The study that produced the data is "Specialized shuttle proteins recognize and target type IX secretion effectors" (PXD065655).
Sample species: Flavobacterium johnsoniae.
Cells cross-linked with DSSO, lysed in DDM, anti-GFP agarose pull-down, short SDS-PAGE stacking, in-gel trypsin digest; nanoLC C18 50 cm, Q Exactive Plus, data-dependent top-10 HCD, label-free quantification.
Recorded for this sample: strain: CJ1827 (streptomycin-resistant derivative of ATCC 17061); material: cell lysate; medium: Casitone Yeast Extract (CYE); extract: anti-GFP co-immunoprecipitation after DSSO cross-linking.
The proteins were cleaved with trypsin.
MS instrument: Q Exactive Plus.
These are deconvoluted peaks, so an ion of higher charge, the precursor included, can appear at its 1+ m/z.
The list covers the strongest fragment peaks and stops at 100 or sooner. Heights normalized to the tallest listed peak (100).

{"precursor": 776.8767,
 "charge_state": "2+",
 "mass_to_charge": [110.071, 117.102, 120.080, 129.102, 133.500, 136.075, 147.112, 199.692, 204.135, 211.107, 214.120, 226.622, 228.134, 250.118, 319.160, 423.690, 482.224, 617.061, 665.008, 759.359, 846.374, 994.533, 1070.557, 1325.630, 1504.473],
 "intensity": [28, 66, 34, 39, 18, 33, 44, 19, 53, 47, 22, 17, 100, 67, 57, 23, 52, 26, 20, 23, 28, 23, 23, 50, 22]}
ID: VQSDESVNVIYN[Deamidated]GK (0.90)
Mods: deamidation on N12 | Chemical formula: C66H105N17O26 | Mass error: -1.8 ppm | Cleavages seen: 5 of 13 | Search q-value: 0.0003 | Source protein: alpha-L-rhamnosidase (BKM63_19730, A0A1J7CF70) | Taxon: Flavobacterium johnsoniae | Observed mass: 1551.739 Da
Matched peaks:
y1-H2O+ 129.102
imm(Y) 136.075
y1+ 147.112
y2+ 204.135
b2-NH3+ 211.107
VN internal 214.120
b2+ 228.134
y3+ 319.160
y4+ 482.224
y12+ 1325.630